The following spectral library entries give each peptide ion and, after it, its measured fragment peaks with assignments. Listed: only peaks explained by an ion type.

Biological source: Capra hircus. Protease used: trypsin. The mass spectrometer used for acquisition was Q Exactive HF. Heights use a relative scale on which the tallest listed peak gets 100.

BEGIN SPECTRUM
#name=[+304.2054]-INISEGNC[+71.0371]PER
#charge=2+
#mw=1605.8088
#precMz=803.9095
|Ion m/z|int|Ion|
|:---|:---|:---|
|112.087|10|immonium R-NH3|
|158.092|6|y_1-NH3|
|175.119|55|y_1|
|199.108|6|internal PE-CO|
|227.103|11|internal PE|
|228.134|10|internal NI|
|346.119|6|internal GNC[+71.0371]|
|384.188|51|y_3-NH3|
|388.147|8|internal SEGN|
|401.213|27|y_3|
|418.292|50|b_1|
|504.342|6|a_2|
|532.335|48|b_2|
|558.233|15|y_4-NH3|
|575.262|12|y_4|
|617.423|8|a_3|
|645.421|14|b_3|
|672.277|10|y_5-NH3|
|689.299|7|y_5|
|729.295|7|y_6-NH3|
|746.325|64|y_6|
|861.490|6|b_5|
|875.367|16|y_7|
|962.399|60|y_8|
|1032.562|10|b_7|
|1075.483|31|y_9|
|1172.502|21|y_10-NH3|
|1189.527|100|y_10|
END SPECTRUM
Conf.: 90%

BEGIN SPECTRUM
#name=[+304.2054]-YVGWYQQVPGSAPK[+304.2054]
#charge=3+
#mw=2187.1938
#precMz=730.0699
|Ion m/z|int|Ion|
|:---|:---|:---|
|101.071|40|immonium Q|
|136.076|94|immonium Y|
|155.081|22|internal PG|
|159.091|33|immonium W|
|224.103|17|internal PGS-H2O|
|242.114|21|internal PGS|
|244.108|9|internal GW|
|257.125|11|internal QQ|
|274.688|14|y_2^2+|
|292.129|27|internal YQ|
|305.211|15|cleaved tag|
|313.150|13|internal PGSA|
|430.760|13|y_6^2+|
|440.277|17|a_1|
|451.316|26|y_1|
|468.274|60|b_1|
|539.349|7|a_2|
|548.369|100|y_2|
|567.343|37|b_2|
|619.406|9|y_3|
|624.364|70|b_3|
|706.437|8|y_4|
|763.460|12|y_5|
|782.447|43|a_4|
|810.443|79|b_4|
|860.511|60|y_6|
|973.504|36|b_5|
|1101.563|22|b_6|
|1229.623|11|b_7|
END SPECTRUM
Conf.: 99%

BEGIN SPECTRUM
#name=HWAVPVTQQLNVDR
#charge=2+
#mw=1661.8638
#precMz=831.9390
|Ion m/z|int|Ion|
|:---|:---|:---|
|101.071|3|immonium Q|
|110.071|100|immonium H|
|112.087|5|immonium R-NH3|
|158.094|4|y_1-NH3|
|159.092|26|immonium W|
|169.134|8|internal VP-CO|
|175.119|34|y_1|
|197.129|6|internal VP|
|230.131|5|internal WA-CO|
|258.124|16|internal WA|
|290.147|4|y_2|
|296.150|58|a_2|
|298.177|6|internal PVT|
|324.146|72|b_2|
|358.171|6|internal TQQ|
|377.172|43|b_3-H2O|
|395.183|35|b_3|
|426.235|8|internal PVTQ|
|466.258|6|a_4|
|486.229|5|y_4-NH3|
|494.249|6|b_4|
|503.258|5|y_4|
|554.295|10|internal PVTQQ|
|616.346|4|y_5|
|744.408|4|y_6|
|973.505|9|y_8|
|1072.569|3|y_9|
|1169.630|75|y_10|
|1268.701|13|y_11|
|1322.721|3|y_12-NH3|
|1339.734|30|y_12|
|1525.825|9|y_13|
END SPECTRUM
Conf.: 99%

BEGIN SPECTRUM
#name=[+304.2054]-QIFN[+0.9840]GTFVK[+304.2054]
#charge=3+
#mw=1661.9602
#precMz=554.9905
|Ion m/z|int|Ion|
|:---|:---|:---|
|101.071|6|immonium Q|
|145.061|2|internal N[+0.9840]G-CO|
|173.055|2|internal N[+0.9840]G|
|249.123|2|internal TF|
|256.092|8|internal N[+0.9840]GT-H2O|
|274.103|3|internal N[+0.9840]GT|
|305.207|14|cleaved tag|
|405.271|7|a_1|
|433.267|100|b_1|
|451.314|63|y_1|
|518.356|11|a_2|
|546.351|38|b_2|
|550.382|24|y_2|
|665.421|5|a_3|
|693.418|13|b_3|
|697.449|6|y_3|
|808.443|8|b_4|
|865.466|6|b_5|
|938.520|3|a_6|
|948.498|7|b_6-H2O|
|966.514|4|b_6|
END SPECTRUM
Conf.: 99%

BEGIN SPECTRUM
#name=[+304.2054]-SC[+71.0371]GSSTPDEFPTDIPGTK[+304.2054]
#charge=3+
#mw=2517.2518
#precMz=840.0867
|Ion m/z|int|Ion|
|:---|:---|:---|
|102.055|7|immonium E|
|256.130|5|internal PGT|
|296.125|28|internal TPD-H2O|
|305.210|9|cleaved tag|
|314.135|61|internal TPD|
|342.129|27|internal PDE|
|353.722|10|y_4^2+|
|392.239|17|b_1|
|451.313|16|y_1|
|552.361|13|y_2|
|566.285|6|b_2|
|609.382|12|y_3|
|623.311|5|b_3|
|682.349|4|a_4|
|688.421|7|y_4-H2O|
|692.337|8|b_4-H2O|
|706.437|100|y_4|
|710.338|13|b_4|
|779.363|10|b_5-H2O|
|797.379|13|b_5|
|819.523|4|y_5|
|870.419|11|a_6|
|880.416|17|b_6-H2O|
|898.423|23|b_6|
|1110.500|15|b_8|
|1132.644|5|y_8|
|1211.547|5|a_9|
|1239.533|22|b_9|
END SPECTRUM
Conf.: 90%

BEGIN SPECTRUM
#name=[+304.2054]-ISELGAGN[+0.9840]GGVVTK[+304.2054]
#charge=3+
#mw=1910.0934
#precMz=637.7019
|Ion m/z|int|Ion|
|:---|:---|:---|
|101.071|6|internal GA-CO|
|102.055|6|immonium E|
|129.066|8|internal GA|
|129.102|23|internal GV-CO|
|145.061|14|internal GN[+0.9840]-CO|
|157.098|7|internal GV|
|171.113|5|internal LG|
|173.056|17|internal GN[+0.9840]|
|173.129|9|internal VT-CO|
|201.124|9|internal VT|
|217.083|5|internal SE|
|230.077|24|internal GN[+0.9840]G|
|276.685|4|y_2^2+|
|305.208|29|cleaved tag|
|329.145|6|internal N[+0.9840]GGV|
|390.296|11|a_1|
|418.293|79|b_1|
|451.314|69|y_1|
|487.317|12|b_2-H2O|
|505.324|22|b_2|
|552.362|100|y_2|
|606.370|14|a_3|
|616.358|11|b_3-H2O|
|634.367|79|b_3|
|651.430|80|y_3|
|719.459|8|a_4|
|747.449|37|b_4|
|786.459|6|b_5-H2O|
|804.472|57|b_5|
|807.524|6|y_5|
|847.518|7|y_6-NH3|
|875.509|29|b_6|
|932.526|24|b_7|
|1047.549|8|b_8|
|1104.580|8|b_9|
|1143.589|5|b_10-H2O|
|1161.600|31|b_10|
END SPECTRUM
Conf.: 98%